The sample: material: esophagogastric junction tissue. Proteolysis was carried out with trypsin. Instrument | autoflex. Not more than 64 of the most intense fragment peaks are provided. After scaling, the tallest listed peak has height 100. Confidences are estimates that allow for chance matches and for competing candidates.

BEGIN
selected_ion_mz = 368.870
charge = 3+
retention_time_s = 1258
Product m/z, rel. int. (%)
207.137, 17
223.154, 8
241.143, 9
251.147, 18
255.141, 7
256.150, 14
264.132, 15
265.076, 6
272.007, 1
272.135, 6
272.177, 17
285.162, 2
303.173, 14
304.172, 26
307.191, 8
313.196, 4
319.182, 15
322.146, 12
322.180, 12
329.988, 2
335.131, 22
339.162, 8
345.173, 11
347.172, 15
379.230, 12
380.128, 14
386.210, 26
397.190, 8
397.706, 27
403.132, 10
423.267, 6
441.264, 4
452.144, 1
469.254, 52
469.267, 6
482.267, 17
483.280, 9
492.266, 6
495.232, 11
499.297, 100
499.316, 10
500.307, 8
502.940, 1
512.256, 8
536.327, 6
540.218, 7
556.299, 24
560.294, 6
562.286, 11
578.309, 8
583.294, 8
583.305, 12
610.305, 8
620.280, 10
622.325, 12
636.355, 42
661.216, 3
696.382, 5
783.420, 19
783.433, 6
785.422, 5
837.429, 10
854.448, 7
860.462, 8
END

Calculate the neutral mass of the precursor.
1103.588 Da, found by subtracting 1.00728 from the m/z and multiplying the difference by 3.

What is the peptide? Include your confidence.
HIAFHLNPR
Estimated confidence: confident, 99%
Close rivals: n/a

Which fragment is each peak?
499.297: y4, 469.254: b4, 636.355: y5, 386.210: y3, 304.172: b3-H2O, 783.420: y6, 251.147: b2, 482.267: y4-NH3, 272.177: y2, 322.180: b3, 837.429: y7-NH3, 223.154: a2, 512.256: FHLN internal, 854.448: y7, 255.141: y2-NH3

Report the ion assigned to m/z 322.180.
Identity of m/z 322.180: b3 - the first 3 residues (HIA), charge 1+.

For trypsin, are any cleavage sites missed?
No.

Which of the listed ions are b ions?
b2, b3 and b4.

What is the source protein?
Galectin-9 (LGALS9, O00182), residues 263 to 271.